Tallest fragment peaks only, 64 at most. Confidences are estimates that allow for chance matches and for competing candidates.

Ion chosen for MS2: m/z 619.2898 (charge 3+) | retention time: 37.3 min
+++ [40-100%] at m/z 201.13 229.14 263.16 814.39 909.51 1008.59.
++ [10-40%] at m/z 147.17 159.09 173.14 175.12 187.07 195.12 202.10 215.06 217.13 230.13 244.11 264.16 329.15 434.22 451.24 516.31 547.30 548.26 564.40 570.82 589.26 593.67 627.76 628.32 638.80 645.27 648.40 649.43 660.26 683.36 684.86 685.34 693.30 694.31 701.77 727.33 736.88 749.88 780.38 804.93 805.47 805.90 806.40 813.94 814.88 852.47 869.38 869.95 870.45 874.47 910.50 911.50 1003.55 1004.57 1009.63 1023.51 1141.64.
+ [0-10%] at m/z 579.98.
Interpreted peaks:
- 813.94: y12 2+
- 684.86: y10 2+
- 874.47: y6
- 434.22: y3-NH3
- 727.33: y5
- 570.82: y8 2+
- 1003.55: y7
- 628.32: y9 2+
- 451.24: y3
- 547.30: y4-NH3
- 564.40: y4
- 1004.57: y7 iso1
- 175.12: y1
Match: TQEELDHEFYLFER
Confidence in the match: 99%
Calculated mass: 1854.8424 Da
Precursor mass error: +2.8 ppm
Intensity explained: 17%
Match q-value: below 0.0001
Protein: TPR repeat-containing protein (Nmar_0986, A9A3F0)
Order not fixed by the main ion series: T1-Q2, F12-E13

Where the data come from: Biological source: Nitrosopumilus maritimus SCM1. The protein sample was treated with trypsin for digestion. For these measurements the instrument was Orbitrap Fusion. Fragment masses are of low resolution, good to about 0.5 m/z.